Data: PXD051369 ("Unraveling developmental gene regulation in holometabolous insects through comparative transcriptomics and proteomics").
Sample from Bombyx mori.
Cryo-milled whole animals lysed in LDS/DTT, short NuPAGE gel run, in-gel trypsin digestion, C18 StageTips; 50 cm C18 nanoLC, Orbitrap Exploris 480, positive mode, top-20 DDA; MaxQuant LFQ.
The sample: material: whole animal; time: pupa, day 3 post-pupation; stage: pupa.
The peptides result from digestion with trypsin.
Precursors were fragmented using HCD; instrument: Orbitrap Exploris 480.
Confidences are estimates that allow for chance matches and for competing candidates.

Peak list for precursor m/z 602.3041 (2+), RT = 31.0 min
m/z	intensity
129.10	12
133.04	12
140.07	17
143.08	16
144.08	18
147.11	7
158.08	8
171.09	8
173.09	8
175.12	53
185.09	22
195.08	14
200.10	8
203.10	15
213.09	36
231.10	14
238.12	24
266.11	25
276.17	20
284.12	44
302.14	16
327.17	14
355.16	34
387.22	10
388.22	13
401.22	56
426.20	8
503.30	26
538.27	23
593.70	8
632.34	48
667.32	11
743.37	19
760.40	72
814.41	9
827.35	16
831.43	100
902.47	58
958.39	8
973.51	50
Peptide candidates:
* ETAAAQENITR	0.99
Modifications: none
Elemental formula: C48H82N16O20
Precursor mass error: +3.8 ppm
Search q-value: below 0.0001
Source protein: Transferrin-like domain-containing protein (A0A8R2AJ17)
Location: 472-482
Protein's organism: Bombyx mori
Measured neutral mass: 1202.594 Da
Fragment ions: 831.43 y7, 760.40 y6, 902.47 y8, 175.12 y1, 973.51 y9, 632.34 y5, 284.12 b3-18, 213.09 b2-18, 355.16 b4-18, 503.30 y4, 276.17 y2, 743.37 y6-17, 302.14 b3, 143.08 internal-AA, 203.10 a2, 231.10 b2, 814.41 y7-17, 426.20 b5-18, 173.09 internal-TA, 200.10 internal-AQ